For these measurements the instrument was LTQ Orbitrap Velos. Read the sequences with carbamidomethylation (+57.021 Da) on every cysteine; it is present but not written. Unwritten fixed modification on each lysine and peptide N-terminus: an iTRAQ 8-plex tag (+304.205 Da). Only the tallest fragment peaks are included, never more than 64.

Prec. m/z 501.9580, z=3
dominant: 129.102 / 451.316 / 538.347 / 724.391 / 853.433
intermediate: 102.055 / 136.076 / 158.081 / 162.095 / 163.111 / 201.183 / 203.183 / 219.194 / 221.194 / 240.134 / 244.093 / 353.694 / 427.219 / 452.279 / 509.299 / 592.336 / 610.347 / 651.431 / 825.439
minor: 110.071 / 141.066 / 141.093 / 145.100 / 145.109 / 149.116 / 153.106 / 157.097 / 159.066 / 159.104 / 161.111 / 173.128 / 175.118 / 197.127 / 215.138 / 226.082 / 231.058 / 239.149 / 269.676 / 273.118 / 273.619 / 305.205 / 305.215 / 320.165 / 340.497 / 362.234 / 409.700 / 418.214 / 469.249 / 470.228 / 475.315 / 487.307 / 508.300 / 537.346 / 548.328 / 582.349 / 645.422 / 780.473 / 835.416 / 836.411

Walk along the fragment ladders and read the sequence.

Precursor (3+) at m/z 501.9580: neutral mass 1502.852 Da.

y series, reading in from the C-terminus, initial value water plus a proton (19.018):
y1 451.316: +432.298 = K(+304.21)
y2 538.347: +87.031 = S
y3 651.431: +113.084 = L/I
y4 780.473: +129.042 = E
Whole peptide (MH+) minus the last y ion: 723.39 = a gap that this step does not resolve

b series | from N-terminus | start H+ (1.007):
b1 452.279: +451.272 = F with the terminal +304.21
b2 509.299: +57.020 = G
b3 610.347: +101.048 = T
b4 724.391: +114.044 = N
b5 853.433: +129.042 = E
Going from the last b ion to the whole peptide (MH+ minus water): 632.42 = a gap that this step does not resolve

It matches FGTNELSK, which is 1502.855 Da by calculation. Caveat: nothing in these steps tells L from I.

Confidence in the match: firm, 99%
Identified fragments:
imm(E)	102.055
int(NE-H2O)	226.082
int(NE)	244.093
y2++	269.676
int(GTN)	273.118
intact tag	305.215
y1	451.316
b1	452.279
b2	509.299
y2	538.347
a3	582.349
b3-H2O	592.336
b3	610.347
y3	651.431
b4	724.391
y4	780.473
a5	825.439
b5-H2O	835.416
b5-NH3	836.411
b5	853.433